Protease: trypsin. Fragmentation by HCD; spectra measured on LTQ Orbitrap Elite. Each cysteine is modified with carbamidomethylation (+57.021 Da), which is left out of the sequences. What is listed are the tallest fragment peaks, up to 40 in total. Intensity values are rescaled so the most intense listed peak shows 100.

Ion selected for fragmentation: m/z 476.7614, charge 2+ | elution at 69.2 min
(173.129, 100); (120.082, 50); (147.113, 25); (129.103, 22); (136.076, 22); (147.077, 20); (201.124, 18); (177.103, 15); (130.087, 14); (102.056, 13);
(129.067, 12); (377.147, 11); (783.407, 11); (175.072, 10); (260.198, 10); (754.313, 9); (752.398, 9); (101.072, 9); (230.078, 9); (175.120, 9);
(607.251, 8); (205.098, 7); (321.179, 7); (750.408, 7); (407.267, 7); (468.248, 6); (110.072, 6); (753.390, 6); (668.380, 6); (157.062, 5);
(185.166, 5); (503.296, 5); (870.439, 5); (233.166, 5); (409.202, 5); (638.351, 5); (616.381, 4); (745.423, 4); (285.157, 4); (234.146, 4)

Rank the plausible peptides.
SLNGLFSSK (secure)

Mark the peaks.
120.082: imm(F), 129.103: y1-H2O, 130.087: y1-NH3, 147.077: int SS-CO, 147.113: y1, 157.062: int SS-H2O, 173.129: a2, 175.072: int SS, 201.124: b2, 234.146: y2, 285.157: int LNG, 321.179: y3, 468.248: y4, 638.351: y6, 752.398: y7

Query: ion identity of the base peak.
m/z: 173.129 | Ion: a2 | Description: the first 2 residues (SL), charge 1+, minus CO